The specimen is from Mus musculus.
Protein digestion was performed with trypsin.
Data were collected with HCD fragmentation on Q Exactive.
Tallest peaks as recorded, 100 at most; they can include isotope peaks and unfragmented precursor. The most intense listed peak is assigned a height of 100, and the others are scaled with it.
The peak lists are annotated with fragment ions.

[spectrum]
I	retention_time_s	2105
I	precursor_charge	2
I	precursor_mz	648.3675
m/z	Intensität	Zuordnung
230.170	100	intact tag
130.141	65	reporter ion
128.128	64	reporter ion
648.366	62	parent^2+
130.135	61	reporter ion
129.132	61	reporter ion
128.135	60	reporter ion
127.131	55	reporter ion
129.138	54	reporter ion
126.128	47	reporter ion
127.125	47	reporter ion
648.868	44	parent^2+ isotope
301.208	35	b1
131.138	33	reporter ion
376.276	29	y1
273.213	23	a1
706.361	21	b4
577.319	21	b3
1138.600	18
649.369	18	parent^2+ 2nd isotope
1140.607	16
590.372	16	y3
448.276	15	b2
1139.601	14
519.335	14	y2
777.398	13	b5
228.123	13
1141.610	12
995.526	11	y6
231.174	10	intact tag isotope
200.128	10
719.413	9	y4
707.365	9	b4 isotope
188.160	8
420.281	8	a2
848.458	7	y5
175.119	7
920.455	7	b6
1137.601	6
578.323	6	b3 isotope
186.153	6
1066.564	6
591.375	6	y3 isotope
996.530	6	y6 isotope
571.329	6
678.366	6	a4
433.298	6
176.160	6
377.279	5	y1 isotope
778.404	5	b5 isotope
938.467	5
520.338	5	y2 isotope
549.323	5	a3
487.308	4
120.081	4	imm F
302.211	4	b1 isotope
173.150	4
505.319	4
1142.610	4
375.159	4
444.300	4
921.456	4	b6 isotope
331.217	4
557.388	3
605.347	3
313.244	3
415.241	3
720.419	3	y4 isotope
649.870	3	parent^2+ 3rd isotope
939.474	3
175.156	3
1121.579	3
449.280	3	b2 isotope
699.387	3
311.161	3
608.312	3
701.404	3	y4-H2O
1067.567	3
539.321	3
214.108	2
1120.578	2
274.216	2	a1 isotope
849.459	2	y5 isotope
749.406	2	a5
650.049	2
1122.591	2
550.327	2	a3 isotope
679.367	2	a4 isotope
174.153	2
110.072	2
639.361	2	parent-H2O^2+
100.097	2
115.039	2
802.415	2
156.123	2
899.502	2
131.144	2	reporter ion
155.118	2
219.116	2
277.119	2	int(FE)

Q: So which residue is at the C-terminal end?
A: K, that is, lysine.

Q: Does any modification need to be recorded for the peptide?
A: Yes. The peptide carries the following: a TMT 6/10/11-plex tag on the N-terminus, methylation on E6 and a TMT 6/10/11-plex tag on K7.

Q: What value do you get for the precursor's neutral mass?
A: The value is 1294.720 Da, the product of (m/z − 1.00728) and 2.

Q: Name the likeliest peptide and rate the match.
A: {"(tmt)-AFEEAE(me)K(tmt)": "90%"}

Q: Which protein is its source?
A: Transitional endoplasmic reticulum ATPase (Vcp, Q01853), residues 289 to 295.